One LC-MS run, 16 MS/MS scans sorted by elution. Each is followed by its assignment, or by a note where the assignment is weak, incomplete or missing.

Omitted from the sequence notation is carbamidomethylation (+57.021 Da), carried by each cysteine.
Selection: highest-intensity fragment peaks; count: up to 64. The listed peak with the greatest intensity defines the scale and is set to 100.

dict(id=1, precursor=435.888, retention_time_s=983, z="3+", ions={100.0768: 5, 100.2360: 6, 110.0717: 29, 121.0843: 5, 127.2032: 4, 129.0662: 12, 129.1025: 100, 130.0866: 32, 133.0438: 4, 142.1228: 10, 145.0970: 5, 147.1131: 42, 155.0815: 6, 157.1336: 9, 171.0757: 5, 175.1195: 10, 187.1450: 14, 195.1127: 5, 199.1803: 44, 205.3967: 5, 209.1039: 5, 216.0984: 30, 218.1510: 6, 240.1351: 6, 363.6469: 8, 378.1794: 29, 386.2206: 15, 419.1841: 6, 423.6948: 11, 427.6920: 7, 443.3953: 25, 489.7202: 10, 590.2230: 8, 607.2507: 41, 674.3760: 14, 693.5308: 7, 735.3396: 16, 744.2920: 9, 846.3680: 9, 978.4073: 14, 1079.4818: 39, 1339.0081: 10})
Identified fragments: 147.1131 y1 +K, 218.1510 y2 +A, 378.1794 y3 +C, 607.2507 y5 +ND, 735.3396 y6 +K, 489.7202 y8²⁺ +NE, 1079.4818 y9 +T, 129.1025 y1-H2O, 130.0866 y1-NH3, 590.2230 y5-NH3, 423.6948 y7-H2O²⁺, 199.1803 a2, 216.0984 int TN, 133.0438 imm(C(cam))
Peptide: ILTNEKNDCAK (99%)
Mods: only the fixed ones
Order taken from the database: N4-E5, N7-D8

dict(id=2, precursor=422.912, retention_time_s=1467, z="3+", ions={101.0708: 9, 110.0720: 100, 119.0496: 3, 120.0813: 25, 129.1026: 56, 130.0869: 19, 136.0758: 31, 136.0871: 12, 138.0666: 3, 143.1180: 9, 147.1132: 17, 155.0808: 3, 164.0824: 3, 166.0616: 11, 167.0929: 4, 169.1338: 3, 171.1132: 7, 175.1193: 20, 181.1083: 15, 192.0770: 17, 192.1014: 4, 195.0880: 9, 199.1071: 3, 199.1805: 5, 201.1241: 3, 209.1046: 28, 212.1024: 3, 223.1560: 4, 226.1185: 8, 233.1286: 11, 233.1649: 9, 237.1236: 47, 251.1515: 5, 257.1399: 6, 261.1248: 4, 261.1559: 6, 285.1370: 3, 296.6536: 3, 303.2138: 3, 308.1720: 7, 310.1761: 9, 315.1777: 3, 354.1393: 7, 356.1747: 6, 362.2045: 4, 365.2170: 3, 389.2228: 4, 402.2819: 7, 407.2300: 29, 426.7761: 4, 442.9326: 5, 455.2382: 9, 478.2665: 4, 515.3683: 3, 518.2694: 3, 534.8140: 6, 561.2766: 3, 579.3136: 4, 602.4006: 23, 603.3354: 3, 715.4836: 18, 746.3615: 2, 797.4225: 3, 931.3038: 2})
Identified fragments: 175.1193 y1 +R, 303.2138 y2 +K, 402.2819 y3 +V, 515.3683 y4 +I, 602.4006 y5 +S, 715.4836 y6 +L, 426.7761 y7²⁺ +H, 534.8140 y9²⁺ +SE, 199.1071 b2 +TP, 171.1132 a2, 354.1393 int SEH, 110.0720 imm(H)
Peptide: TPSEHLSIVKR (99%)
Mods: none
Order taken from the database: T1-P2, S3-E4

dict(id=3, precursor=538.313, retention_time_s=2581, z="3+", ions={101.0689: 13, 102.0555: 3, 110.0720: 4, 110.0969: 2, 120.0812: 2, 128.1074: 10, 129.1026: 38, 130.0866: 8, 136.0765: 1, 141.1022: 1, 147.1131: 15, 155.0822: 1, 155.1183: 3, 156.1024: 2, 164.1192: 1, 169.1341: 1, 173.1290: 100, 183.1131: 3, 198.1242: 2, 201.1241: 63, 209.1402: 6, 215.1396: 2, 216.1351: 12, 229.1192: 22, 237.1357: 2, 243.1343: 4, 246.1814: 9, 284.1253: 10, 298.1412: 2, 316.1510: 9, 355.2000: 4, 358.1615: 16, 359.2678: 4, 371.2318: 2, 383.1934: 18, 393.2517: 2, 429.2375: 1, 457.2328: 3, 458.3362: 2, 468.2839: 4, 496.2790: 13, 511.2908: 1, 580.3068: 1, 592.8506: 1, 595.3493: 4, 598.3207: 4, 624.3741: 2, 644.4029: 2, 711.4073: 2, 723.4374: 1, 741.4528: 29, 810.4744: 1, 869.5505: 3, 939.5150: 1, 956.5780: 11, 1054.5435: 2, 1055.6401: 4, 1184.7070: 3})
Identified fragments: 147.1131 y1 +K, 246.1814 y2 +V, 359.2678 y3 +I, 458.3362 y4 +V, 644.4029 y6 +GE, 741.4528 y7 +P, 371.2318 y7²⁺, 869.5505 y8 +K, 956.5780 y9 +S, 1055.6401 y10 +V, 1184.7070 y11 +E, 592.8506 y11²⁺, 201.1241 b2 +TV, 316.1510 b3 +D, 429.2375 b4 +I, 129.1026 y1-H2O, 130.0866 y1-NH3, 723.4374 y7-H2O, 183.1131 b2-H2O, 298.1412 b3-H2O, 173.1290 a2, 155.0822 int PG, 198.1242 int SK-H2O, 215.1396 int IE-CO, 216.1351 int SK, 229.1192 int DI, 243.1343 int IE, 284.1253 int PGE, 358.1615 int DIE, 383.1934 int PGEV, 457.2328 int VDIE, 496.2790 int PGEVI, 595.3493 int PGEVIV, 102.0555 imm(E)
Peptide: TVDIEVSKPGEVIVK (99%)
Mods: none
Order taken from the database: T1-V2, G10-E11

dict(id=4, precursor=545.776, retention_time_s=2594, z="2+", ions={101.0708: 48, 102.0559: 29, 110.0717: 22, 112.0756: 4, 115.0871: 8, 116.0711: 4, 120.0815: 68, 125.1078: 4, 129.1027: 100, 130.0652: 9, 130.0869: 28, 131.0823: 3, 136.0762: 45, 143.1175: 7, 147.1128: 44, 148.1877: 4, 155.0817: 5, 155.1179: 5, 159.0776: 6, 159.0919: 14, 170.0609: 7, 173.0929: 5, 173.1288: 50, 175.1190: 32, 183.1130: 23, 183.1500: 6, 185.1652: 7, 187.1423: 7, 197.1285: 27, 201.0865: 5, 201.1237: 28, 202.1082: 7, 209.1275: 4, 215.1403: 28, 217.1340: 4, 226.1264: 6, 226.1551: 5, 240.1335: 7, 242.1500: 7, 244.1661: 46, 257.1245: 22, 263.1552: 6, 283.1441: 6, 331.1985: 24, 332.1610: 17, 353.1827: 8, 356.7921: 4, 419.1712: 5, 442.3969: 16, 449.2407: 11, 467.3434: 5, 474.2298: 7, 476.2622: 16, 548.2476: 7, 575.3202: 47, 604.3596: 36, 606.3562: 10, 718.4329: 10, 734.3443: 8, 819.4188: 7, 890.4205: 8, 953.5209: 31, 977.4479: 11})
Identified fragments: 147.1128 y1 +K, 244.1661 y2 +P, 331.1985 y3 +S, 575.3202 y5 +PF, 890.4205 y8 +AED, 201.1237 b2 +LS, 129.1027 y1-H2O, 130.0869 y1-NH3, 226.1551 y2-H2O, 183.1130 b2-H2O, 173.1288 a2, 332.1610 int PFS, 102.0559 imm(E), 120.0815 imm(F)
Peptide: LSAEDPFSPK (99%)
Mods: none
Order taken from the database: L1-S2, A3-D5, P6-F7

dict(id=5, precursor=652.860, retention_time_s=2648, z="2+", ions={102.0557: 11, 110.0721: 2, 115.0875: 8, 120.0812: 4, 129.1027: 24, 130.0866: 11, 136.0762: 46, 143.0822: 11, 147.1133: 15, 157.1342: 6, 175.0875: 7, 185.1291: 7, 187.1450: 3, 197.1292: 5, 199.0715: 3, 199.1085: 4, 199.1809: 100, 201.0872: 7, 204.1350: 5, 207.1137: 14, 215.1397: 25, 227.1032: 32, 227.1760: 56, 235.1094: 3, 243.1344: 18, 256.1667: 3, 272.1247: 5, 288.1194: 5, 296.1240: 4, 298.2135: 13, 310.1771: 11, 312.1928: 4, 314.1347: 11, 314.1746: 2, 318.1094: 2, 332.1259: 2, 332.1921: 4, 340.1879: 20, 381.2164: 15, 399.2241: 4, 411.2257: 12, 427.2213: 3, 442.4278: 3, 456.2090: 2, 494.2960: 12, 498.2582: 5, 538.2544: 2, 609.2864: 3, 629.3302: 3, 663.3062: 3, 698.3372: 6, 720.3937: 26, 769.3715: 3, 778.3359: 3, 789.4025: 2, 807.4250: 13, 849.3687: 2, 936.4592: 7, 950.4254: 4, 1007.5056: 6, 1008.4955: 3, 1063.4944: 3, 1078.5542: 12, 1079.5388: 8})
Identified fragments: 147.1133 y1 +K, 310.1771 y2 +Y, 381.2164 y3 +A, 494.2960 y4 +I, 720.3937 y6 +PE, 807.4250 y7 +S, 1007.5056 y9 +AE, 1078.5542 y10 +A, 227.1760 b2 +LL, 298.2135 b3 +A, 129.1027 y1-H2O, 130.0866 y1-NH3, 199.1809 a2, 115.0875 int AA-CO, 143.0822 int AA, 157.1342 int LA-CO, 185.1291 int LA, 199.1085 int PE-CO, 201.0872 int AE, 207.1137 int AY-CO, 215.1397 int EI-CO, 227.1032 int PE, 235.1094 int AY, 243.1344 int EI, 256.1667 int LAA, 272.1247 int AAE, 288.1194 int AES, 296.1240 int ESP-H2O, 314.1347 int ESP, 314.1746 int EIA, 340.1879 int PEI, 411.2257 int PEIA, 427.2213 int SPEI, 102.0557 imm(E), 136.0762 imm(Y)
Peptide: LLAAESPEIAYK (99%)
Mods: none
Order taken from the database: A4-E5, P7-E8

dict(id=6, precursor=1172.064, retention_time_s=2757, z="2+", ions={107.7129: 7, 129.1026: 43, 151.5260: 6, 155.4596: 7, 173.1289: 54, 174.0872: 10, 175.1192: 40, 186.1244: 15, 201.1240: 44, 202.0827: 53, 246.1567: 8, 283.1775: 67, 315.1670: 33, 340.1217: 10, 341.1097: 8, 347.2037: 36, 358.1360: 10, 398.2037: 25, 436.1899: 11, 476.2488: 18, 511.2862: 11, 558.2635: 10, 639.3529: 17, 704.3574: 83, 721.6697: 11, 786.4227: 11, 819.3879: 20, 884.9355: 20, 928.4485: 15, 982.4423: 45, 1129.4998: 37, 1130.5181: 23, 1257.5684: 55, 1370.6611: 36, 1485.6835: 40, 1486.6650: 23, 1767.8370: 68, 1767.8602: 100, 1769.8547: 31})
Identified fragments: 175.1192 y1 +R, 246.1567 y2 +A, 347.2037 y3 +T, 476.2488 y4 +E, 704.3574 y6 +EV, 819.3879 y7 +D, 982.4423 y8 +Y, 1257.5684 y10 +QF, 1370.6611 y11 +I, 1485.6835 y12 +D, 1767.8602 y15 +PGK, 201.1240 b2 +TV, 315.1670 b3 +N, 173.1289 a2, 174.0872 int NS-CO, 186.1244 int GK, 202.0827 int NS, 283.1775 int PGK, 398.2037 int PGKD, 511.2862 int PGKDI
Peptide: TVNSSSPGKDIQFYDEVETAR (99%)
Mods: none
Order taken from the database: T1-V2, P7-K9, Q12-F13, E16-V17

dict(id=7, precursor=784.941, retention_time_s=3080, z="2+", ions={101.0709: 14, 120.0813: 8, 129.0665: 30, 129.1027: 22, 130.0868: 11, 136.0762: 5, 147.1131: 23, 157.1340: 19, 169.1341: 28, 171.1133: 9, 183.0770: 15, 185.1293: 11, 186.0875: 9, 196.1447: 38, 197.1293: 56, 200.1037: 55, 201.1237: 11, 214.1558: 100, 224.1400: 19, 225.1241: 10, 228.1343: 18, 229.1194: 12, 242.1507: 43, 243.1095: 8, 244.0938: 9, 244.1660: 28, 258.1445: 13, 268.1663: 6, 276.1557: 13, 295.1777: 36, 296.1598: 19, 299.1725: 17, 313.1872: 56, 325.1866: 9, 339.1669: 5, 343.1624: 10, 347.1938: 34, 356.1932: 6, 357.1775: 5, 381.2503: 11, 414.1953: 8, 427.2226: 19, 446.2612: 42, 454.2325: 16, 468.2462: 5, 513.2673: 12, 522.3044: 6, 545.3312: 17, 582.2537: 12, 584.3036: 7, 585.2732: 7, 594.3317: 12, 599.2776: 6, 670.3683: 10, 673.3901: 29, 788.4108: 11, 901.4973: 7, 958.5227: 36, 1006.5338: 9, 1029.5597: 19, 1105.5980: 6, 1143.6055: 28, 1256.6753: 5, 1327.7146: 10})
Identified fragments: 147.1131 y1 +K, 276.1557 y2 +E, 347.1938 y3 +A, 446.2612 y4 +V, 545.3312 y5 +V, 673.3901 y7 +GA, 788.4108 y8 +D, 901.4973 y9 +L, 958.5227 y10 +G, 1029.5597 y11 +A, 1143.6055 y12 +N, 1256.6753 y13 +I, 1327.7146 y14 +A, 242.1507 b2 +QI, 313.1872 b3 +A, 129.1027 y1-H2O, 130.0868 y1-NH3, 258.1445 y2-H2O, 224.1400 b2-H2O, 225.1241 b2-NH3, 295.1777 b3-H2O, 296.1598 b3-NH3, 522.3044 b5-H2O, 594.3317 b6-NH3, 1006.5338 b11-H2O, 1105.5980 b12-H2O, 101.0709 a1, 214.1558 a2, 129.0665 int AG, 157.1340 int IA-CO, 171.1133 int GL, 185.1293 int IA, 186.0875 int NA, 201.1237 int LD-CO, 228.1343 int IN, 229.1194 int LD, 243.1095 int NAG, 244.0938 int DGA, 299.1725 int AIN, 343.1624 int GLDG, 356.1932 int INAG, 357.1775 int AGLD
Peptide: QIAINAGLDGAVVAEK (99%)
Mods: none
Order taken from the database: Q1-I2, G10-A11

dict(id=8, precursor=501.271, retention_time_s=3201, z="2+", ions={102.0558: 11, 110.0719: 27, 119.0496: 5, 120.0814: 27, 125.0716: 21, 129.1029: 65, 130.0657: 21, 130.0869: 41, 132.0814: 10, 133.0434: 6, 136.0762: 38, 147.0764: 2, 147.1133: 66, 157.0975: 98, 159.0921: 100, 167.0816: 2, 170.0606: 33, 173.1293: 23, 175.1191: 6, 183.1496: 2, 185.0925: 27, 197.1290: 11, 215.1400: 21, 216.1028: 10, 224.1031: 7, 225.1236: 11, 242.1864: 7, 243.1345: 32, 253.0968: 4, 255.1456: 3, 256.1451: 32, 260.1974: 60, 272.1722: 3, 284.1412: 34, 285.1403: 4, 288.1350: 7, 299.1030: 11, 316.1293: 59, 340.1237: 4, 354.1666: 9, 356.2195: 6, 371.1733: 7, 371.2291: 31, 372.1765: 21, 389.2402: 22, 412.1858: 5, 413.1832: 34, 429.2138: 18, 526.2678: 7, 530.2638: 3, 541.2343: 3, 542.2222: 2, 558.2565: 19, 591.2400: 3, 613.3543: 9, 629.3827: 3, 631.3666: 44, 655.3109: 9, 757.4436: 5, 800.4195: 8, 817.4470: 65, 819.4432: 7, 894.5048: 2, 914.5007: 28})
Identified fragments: 147.1133 y1 +K, 260.1974 y2 +L, 389.2402 y3 +E, 631.3666 y5 +EI, 817.4470 y6 +W, 914.5007 y7 +P, 185.0925 b2 +SP, 371.1733 b3 +W, 129.1029 y1-H2O, 130.0869 y1-NH3, 242.1864 y2-H2O, 371.2291 y3-H2O, 613.3543 y5-H2O, 800.4195 y6-NH3, 167.0816 b2-H2O, 157.0975 a2, 215.1400 int EI-CO, 225.1236 int EI-H2O, 243.1345 int EI, 256.1451 int PW-CO, 284.1412 int PW, 288.1350 int WE-CO, 316.1293 int WE, 354.1666 int EIE-H2O, 356.2195 int IEL, 372.1765 int EIE, 413.1832 int PWE, 429.2138 int WEI, 526.2678 int PWEI, 558.2565 int WEIE, 655.3109 int PWEIE, 102.0558 imm(E), 159.0921 imm(W)
Peptide: SPWEIELK (99%)
Mods: none
Order taken from the database: E4-I5

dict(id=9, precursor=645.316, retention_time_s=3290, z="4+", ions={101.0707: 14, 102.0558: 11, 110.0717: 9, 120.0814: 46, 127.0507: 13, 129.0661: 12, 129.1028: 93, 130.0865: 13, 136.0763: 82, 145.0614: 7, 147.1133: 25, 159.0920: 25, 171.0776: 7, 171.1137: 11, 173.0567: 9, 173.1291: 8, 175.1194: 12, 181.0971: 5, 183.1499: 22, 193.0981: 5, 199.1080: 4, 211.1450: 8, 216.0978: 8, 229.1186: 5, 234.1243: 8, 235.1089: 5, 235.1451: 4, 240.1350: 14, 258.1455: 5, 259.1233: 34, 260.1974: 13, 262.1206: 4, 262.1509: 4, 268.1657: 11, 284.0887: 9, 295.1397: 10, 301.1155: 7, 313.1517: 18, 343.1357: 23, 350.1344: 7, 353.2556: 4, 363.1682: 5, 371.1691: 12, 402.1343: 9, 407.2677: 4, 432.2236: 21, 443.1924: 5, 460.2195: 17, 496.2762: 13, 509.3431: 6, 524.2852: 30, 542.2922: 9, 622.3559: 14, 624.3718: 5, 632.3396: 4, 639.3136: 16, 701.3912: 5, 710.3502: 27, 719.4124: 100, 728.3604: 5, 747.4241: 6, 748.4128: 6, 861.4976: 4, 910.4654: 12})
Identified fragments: 175.1194 y1 +R, 262.1509 y2 +S, 524.2852 y4 +YV, 639.3136 y5 +D, 710.3502 y6 +A, 910.4654 y8 +SL, 350.1344 int ADY, 102.0558 imm(E), 120.0814 imm(F), 136.0763 imm(Y), 159.0920 imm(W)
Peptide: FKTTSSEVKEDEWTSLADYVSR (90%)
Mods: none
Order taken from the database: F1-T14, S15-L16, Y19-V20
Another precursor seems to contribute: GNEKLEGYYKPLGLDGQPTNFLK, charge 4, m/z 646.09; its peaks: 147.1133 y1, 260.1974 y2, 301.1155 b3, 407.2677 y3, 542.2922 b5, 622.3559 y5, 719.4124 y6, 728.3604 b7

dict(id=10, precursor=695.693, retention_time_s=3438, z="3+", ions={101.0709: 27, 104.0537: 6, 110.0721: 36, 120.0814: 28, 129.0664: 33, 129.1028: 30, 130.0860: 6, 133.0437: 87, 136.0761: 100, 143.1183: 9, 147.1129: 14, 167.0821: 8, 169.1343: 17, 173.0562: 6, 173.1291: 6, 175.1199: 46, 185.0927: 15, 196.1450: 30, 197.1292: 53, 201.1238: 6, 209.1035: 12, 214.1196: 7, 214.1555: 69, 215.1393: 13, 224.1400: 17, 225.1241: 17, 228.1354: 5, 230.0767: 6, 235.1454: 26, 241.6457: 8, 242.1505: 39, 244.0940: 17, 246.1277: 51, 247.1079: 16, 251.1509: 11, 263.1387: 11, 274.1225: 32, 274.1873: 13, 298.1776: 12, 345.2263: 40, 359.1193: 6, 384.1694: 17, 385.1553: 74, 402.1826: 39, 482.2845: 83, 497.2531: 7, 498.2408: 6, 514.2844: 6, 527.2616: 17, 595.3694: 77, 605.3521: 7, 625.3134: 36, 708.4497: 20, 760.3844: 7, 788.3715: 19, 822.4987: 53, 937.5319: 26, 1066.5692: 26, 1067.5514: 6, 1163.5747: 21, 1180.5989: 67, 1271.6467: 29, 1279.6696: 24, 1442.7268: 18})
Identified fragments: 175.1199 y1 +R, 274.1873 y2 +V, 345.2263 y3 +A, 482.2845 y4 +H, 241.6457 y4²⁺, 595.3694 y5 +L, 708.4497 y6 +I, 822.4987 y7 +N, 937.5319 y8 +D, 1066.5692 y9 +E, 1180.5989 y10 +N, 1279.6696 y11 +V, 1442.7268 y12 +Y, 242.1505 b2 +QI, 402.1826 b3 +C, 1163.5747 y10-NH3, 224.1400 b2-H2O, 225.1241 b2-NH3, 384.1694 b3-H2O, 385.1553 b3-NH3, 497.2531 b4-H2O, 498.2408 b4-NH3, 625.3134 b5-H2O, 788.3715 b6-H2O, 101.0709 a1, 214.1555 a2, 209.1035 int HA, 214.1196 int VN, 228.1354 int NI, 230.0767 int DN, 235.1454 int YV-CO, 244.0940 int NE, 246.1277 int IC-CO, 251.1509 int LH, 263.1387 int YV, 274.1225 int IC, 359.1193 int NED, 110.0721 imm(H), 133.0437 imm(C(cam)), 136.0761 imm(Y)
Peptide: QICLQYVNEDNILHAVR (99%)
Mods: only the fixed ones
Order taken from the database: Q1-I2, L4-Q5

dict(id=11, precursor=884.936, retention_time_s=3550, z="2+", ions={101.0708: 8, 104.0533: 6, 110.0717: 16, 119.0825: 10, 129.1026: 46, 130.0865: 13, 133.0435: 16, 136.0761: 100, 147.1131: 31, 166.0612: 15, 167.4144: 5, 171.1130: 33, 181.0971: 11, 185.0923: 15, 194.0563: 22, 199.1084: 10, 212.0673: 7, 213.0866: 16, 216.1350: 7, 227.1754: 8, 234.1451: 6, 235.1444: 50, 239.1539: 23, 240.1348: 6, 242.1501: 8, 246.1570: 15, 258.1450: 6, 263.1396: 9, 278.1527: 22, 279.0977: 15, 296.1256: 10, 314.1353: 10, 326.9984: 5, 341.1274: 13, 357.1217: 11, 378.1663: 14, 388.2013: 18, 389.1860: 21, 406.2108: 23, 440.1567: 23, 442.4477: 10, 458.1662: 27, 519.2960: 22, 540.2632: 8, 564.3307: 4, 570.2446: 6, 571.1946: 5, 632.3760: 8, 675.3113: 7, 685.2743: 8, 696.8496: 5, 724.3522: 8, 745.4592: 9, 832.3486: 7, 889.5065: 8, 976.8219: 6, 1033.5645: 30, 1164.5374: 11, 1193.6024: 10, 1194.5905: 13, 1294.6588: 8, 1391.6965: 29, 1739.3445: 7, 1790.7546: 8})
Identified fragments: 147.1131 y1 +K, 278.1527 y2 +M, 406.2108 y3 +Q, 519.2960 y4 +L, 632.3760 y5 +L, 745.4592 y6 +L, 889.5065 y8 +GS, 1033.5645 y10 +GS, 1193.6024 y11 +C, 1294.6588 y12 +T, 1391.6965 y13 +P, 263.1396 b2 +VY, 378.1663 b3 +D, 129.1026 y1-H2O, 130.0865 y1-NH3, 388.2013 y3-H2O, 389.1860 y3-NH3, 235.1444 a2, 171.1130 int PT-CO, 181.0971 int PT-H2O, 185.0923 int DP-CO, 199.1084 int PT, 213.0866 int DP, 227.1754 int LL, 240.1348 int GSL-H2O, 242.1501 int LQ, 258.1450 int GSL, 279.0977 int YD, 296.1256 int DPT-H2O, 314.1353 int DPT, 101.0708 imm(Q), 104.0533 imm(M), 133.0435 imm(C(cam)), 136.0761 imm(Y)
Peptide: VYDPTCGSGSLLLQMK (99%)
Mods: only the fixed ones
Order taken from the database: V1-Y2, G7-S8, G9-S10

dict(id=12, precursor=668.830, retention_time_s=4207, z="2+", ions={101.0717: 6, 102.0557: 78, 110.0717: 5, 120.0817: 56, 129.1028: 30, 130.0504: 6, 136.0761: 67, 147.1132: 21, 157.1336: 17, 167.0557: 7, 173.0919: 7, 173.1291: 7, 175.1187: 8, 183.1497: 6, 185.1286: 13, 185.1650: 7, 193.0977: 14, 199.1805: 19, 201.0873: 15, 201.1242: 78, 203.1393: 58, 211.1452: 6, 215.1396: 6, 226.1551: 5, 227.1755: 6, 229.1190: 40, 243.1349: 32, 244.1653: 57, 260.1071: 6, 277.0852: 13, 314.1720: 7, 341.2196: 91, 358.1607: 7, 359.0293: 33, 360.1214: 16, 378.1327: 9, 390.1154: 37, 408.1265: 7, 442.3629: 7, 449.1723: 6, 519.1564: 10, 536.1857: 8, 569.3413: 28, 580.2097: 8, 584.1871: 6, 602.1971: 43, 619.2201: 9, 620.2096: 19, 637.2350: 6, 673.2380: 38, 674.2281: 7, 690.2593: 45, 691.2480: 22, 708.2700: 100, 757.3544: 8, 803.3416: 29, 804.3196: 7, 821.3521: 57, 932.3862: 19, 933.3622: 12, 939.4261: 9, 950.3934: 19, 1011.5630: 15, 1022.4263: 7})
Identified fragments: 203.1393 y2 +IA, 260.1071 b2 +QM, 536.1857 b4 +M[Oxidation]E, 637.2350 b5 +T, 708.2700 b6 +A, 821.3521 b7 +L, 950.3934 b8 +E, 185.1286 y2-H2O, 390.1154 b3-NH3, 519.1564 b4-NH3, 619.2201 b5-H2O, 620.2096 b5-NH3, 690.2593 b6-H2O, 691.2480 b6-NH3, 757.3544 b7-CH4SO, 803.3416 b7-H2O, 932.3862 b8-H2O, 933.3622 b8-NH3, 101.0717 a1, 314.1720 int ALE, 360.1214 int M[Oxidation]ET-H2O, 378.1327 int M[Oxidation]ET, 408.1265 int MM[Oxidation]E, 449.1723 int M[Oxidation]ETA, 102.0557 imm(E)
Peptide: QMM[Oxidation]ETALEAIIA (90%); alternatively QM[Oxidation]METALEAIIA (10%)
Mods: oxidation on M3
Order taken from the database: Q1-M2, M3-E4, A9-I10, I11-A12

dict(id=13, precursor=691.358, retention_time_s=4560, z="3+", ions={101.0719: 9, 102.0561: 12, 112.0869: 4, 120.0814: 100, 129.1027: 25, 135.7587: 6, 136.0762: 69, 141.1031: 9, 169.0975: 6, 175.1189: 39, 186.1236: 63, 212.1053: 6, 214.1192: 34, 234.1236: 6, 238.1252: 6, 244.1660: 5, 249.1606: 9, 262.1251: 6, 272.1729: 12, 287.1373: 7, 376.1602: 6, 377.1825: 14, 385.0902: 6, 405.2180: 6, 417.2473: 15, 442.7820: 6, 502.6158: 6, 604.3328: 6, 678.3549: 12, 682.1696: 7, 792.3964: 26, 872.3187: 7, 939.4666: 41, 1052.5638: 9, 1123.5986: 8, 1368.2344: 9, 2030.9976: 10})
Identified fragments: 175.1189 y1 +R, 417.2473 y3 +IE, 678.3549 y5 +NF, 792.3964 y6 +N, 939.4666 y7 +F, 1052.5638 y8 +L, 1123.5986 y9 +A, 214.1192 b2 +NV, 377.1825 b3 +Y, 287.1373 y2-NH3, 186.1236 a2, 376.1602 int FNN, 101.0719 imm(Q), 102.0561 imm(E), 112.0869 imm(R-NH3), 120.0814 imm(F), 136.0762 imm(Y)
Peptide: NVYLQTETALFNNFIER (99%)
Mods: none
Order taken from the database: N1-V2, L4-T8, N13-F14, I15-E16

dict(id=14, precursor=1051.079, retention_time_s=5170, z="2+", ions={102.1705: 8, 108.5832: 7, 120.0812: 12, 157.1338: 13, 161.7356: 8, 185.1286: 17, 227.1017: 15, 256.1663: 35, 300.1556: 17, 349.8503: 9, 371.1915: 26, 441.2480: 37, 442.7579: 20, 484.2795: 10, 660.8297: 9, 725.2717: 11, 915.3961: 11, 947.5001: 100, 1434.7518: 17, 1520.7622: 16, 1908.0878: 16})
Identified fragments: 947.5001 y9, 185.1286 b2 +LA, 256.1663 b3 +A, 484.2795 b5 +LD, 157.1338 a2, 227.1017 int PE, 300.1556 int ALD, 371.1915 int AALD, 441.2480 int PPFV, 120.0812 imm(F)
Peptide: LAALDLAPELFPPFVMAGTK (60%)

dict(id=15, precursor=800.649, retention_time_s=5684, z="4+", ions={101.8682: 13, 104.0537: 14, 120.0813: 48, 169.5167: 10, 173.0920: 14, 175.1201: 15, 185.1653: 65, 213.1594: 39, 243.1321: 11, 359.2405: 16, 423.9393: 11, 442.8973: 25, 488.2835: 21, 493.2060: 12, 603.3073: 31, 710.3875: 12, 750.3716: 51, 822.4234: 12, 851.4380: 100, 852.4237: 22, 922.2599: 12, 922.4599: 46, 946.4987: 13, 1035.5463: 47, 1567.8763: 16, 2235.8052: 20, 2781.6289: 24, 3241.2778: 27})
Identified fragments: 175.1201 y1 +R, 359.2405 y3 +LA, 488.2835 y4 +E, 603.3073 y5 +D, 750.3716 y6 +F, 851.4380 y7 +T, 922.4599 y8 +A, 1035.5463 y9 +L, 213.1594 b2 +VI, 185.1653 a2, 173.0920 int TA, 243.1321 int EL, 104.0537 imm(M), 120.0813 imm(F)
Peptide: VIFDMTGVTALNIASAMNGEELATFDELAR (90%)
Mods: none
Order taken from the database: V1-I2, F3-E21, L28-A29

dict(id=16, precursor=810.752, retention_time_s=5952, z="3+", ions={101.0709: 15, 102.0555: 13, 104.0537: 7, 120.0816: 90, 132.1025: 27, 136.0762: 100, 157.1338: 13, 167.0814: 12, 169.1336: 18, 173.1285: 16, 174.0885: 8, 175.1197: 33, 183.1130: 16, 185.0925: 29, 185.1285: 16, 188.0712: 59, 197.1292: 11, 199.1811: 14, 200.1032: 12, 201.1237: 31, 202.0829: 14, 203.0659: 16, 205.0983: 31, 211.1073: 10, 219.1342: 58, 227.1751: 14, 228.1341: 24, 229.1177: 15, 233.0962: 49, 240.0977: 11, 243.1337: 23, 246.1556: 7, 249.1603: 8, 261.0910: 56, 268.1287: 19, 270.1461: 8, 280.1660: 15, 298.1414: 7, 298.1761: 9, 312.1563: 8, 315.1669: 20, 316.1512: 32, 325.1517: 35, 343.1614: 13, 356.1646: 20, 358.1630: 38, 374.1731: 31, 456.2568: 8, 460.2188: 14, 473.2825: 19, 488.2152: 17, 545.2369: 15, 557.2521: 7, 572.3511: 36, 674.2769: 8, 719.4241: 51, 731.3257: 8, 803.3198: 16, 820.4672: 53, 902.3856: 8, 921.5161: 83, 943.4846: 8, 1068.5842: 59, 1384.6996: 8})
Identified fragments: 175.1197 y1 +R, 246.1556 y2 +A, 473.2825 y4 +NL, 572.3511 y5 +V, 719.4241 y6 +F, 820.4672 y7 +T, 921.5161 y8 +T, 1068.5842 y9 +F, 228.1341 b2 +IN, 343.1614 b3 +D, 456.2568 y4-NH3, 211.1073 b2-NH3, 325.1517 b3-H2O, 315.1669 a3, 157.1338 int LA-CO, 169.1336 int PV-CO, 173.1285 int VT-CO, 183.1130 int VT-H2O, 185.1285 int LA, 197.1292 int PV, 201.1237 int VT, 203.0659 int SD, 229.1177 int DL, 233.0962 int TM, 280.1660 int PVT-H2O, 298.1414 int LSD-H2O, 298.1761 int PVT, 312.1563 int DPV, 316.1512 int LSD, 104.0537 imm(M), 120.0816 imm(F), 136.0762 imm(Y)
Peptide: INDPVTMYLSDLFTTFVNLAR (99%)
Mods: none
Order taken from the database: I1-N2, P4-L12, N18-L19

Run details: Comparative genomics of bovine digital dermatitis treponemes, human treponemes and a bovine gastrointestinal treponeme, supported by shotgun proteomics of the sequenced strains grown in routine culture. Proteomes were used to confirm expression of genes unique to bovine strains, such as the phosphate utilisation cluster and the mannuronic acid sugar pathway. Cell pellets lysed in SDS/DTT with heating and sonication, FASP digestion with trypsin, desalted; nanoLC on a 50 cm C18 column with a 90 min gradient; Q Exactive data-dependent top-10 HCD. Sample conditions: material: cell pellet. The protease used was trypsin. MS used: Q Exactive.